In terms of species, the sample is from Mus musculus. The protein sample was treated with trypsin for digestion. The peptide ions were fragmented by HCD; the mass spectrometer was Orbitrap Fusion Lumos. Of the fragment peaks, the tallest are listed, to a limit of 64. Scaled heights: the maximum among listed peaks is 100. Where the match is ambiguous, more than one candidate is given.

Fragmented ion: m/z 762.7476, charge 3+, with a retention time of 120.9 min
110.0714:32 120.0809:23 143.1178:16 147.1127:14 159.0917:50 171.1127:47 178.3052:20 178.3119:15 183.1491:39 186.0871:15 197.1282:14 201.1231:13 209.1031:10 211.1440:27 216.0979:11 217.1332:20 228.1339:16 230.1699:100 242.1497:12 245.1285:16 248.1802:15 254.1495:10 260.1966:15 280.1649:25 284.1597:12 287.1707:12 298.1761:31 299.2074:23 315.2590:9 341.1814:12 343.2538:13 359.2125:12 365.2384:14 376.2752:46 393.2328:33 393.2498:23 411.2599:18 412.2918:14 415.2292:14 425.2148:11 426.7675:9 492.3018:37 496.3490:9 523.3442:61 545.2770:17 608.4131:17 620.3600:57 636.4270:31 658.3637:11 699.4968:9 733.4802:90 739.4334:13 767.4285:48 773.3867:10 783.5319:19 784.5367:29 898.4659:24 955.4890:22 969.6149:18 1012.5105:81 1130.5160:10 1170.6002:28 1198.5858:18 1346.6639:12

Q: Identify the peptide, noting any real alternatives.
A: (tmt)-YVQFMGGWFAHPIFK(tmt)
Match confidence: 0.99

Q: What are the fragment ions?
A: 110.0714 is imm. H | 120.0809 is imm. F | 159.0917 is imm. W | 183.1491 is internal PI-CO | 209.1031 is internal AH | 211.1440 is internal PI | 228.1339 is internal VQ | 230.1699 is tag ion | 365.2384 is a1+ | 376.2752 is y1+ | 393.2328 is b1+ | 492.3018 is b2+ | 523.3442 is y2+ | 620.3600 is b3+ | 636.4270 is y3+ | 733.4802 is y4+ | 739.4334 is a4+ | 767.4285 is b4+ | 898.4659 is b5+ | 955.4890 is b6+ | 1012.5105 is b7+ | 1170.6002 is a8+ | 1198.5858 is b8+

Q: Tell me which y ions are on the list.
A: y1, y2, y3 and y4.

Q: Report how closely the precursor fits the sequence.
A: theoretical_mz=762.7481; error=-0.7 ppm.

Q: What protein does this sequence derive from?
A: Lactase/phlorizin hydrolase (Lct, F8VPT3), residues 1624 to 1638.

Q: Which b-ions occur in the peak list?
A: b1, b2, b3, b4, b5, b6, b7 and b8.